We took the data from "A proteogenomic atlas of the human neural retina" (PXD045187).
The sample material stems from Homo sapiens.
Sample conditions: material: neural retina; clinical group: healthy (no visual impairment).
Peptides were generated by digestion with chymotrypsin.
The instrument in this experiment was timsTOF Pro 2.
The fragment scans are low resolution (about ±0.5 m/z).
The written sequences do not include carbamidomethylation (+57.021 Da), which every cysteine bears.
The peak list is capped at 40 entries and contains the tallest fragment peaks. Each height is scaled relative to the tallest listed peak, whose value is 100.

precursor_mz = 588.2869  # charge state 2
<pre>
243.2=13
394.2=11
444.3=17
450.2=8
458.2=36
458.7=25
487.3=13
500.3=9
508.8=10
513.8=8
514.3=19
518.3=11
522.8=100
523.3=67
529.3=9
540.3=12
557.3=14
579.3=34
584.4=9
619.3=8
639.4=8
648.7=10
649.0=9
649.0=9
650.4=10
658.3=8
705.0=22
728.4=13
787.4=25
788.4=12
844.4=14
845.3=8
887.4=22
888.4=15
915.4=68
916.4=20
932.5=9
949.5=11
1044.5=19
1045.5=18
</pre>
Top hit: AKGHYTEGAEL
Probability correct: 99%
Runners-up: none
PTMs: none
Error: -2.2 ppm
Share of listed intensity explained: 60%
Bonds covered: 7 of 10
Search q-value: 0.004
Observed mass: 1174.559 Da
Stretches of unproven order: A1-H4
Marked peaks: 518.3 [y5], 619.3 [y6], 394.2 [b4], 557.3 [b5], 658.3 [b6], 787.4 [b7], 844.4 [b8], 915.4 [b9], 458.2 [b9++], 1044.5 [b10], 522.8 [b10++], 243.2 [y2-H2O], 500.3 [y5-H2O], 540.3 [b5-NH3], 513.8 [b10-H2O++], 529.3 [a5], 887.4 [a9], 579.3 [prec-H2O++], 788.4 [b7 13C], 845.3 [b8 13C], 916.4 [b9 13C]